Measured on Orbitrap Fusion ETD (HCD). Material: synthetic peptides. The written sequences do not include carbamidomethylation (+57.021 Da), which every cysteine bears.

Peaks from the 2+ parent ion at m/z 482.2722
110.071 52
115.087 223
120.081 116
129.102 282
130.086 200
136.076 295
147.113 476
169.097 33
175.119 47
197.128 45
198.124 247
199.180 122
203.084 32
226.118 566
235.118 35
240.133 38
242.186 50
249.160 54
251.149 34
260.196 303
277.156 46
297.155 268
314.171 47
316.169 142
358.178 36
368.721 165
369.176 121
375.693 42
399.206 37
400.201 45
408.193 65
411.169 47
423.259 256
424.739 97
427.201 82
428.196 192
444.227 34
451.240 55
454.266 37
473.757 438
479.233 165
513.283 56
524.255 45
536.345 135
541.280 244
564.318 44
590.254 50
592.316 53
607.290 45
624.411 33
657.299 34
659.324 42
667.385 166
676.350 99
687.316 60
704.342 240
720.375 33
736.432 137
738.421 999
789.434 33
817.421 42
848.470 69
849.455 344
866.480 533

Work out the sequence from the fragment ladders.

The uncharged mass of the precursor at m/z 482.2722 (2+) is 962.530 Da.

The y ladder begins at 19.018 (water plus a proton) and is read from the C-terminus:
y1 147.113: +128.095 = K
y2 260.196: +113.083 = L/I
y3 423.259: +163.063 = Y
y4 536.345: +113.086 = L/I
y5 667.385: +131.040 = M
y6 738.421: +71.036 = A
y7 866.480: +128.059 = Q
What remains between the final y ion and the whole peptide (MH+)? 97.06 = P

b ladder as read from the N-terminus, with a proton (1.007) as the base:
b2 226.118: +225.111 = maybe P + Q; order not shown
b3 297.155: +71.037 = A
b4 428.196: +131.041 = M
b5 541.280: +113.084 = L/I
b6 704.342: +163.062 = Y
b7 817.421: +113.079 = L/I
Subtracting water and the last b ion from MH+: 128.11 = K

Calculated mass 962.526 Da; matched peptide PQAMLYLK. Note that the steps do not separate L from I.

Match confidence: very strong
Interpreted peaks:
  129.10 y1-H2O
  130.09 y1-NH3
  136.08 Imm-Y
  147.11 y1
  198.12 a2
  203.08 internal AM
  226.12 b2
  242.19 y2-H2O
  249.16 internal LY-CO
  260.20 y2
  277.16 internal LY
  297.16 b3
  316.17 internal AML
  400.20 a4
  408.19 internal MLY
  411.17 b4-NH3
  423.26 y3
  428.20 b4
  444.23 internal QAML
  473.76 precursor-NH3 2+
  479.23 internal AMLY
  513.28 a5
  524.26 b5-NH3
  536.35 y4
  541.28 b5
  667.39 y5
  676.35 a6
  687.32 b6-NH3
  704.34 b6
  738.42 y6
  789.43 a7
  817.42 b7
  849.46 y7-NH3
  866.48 y7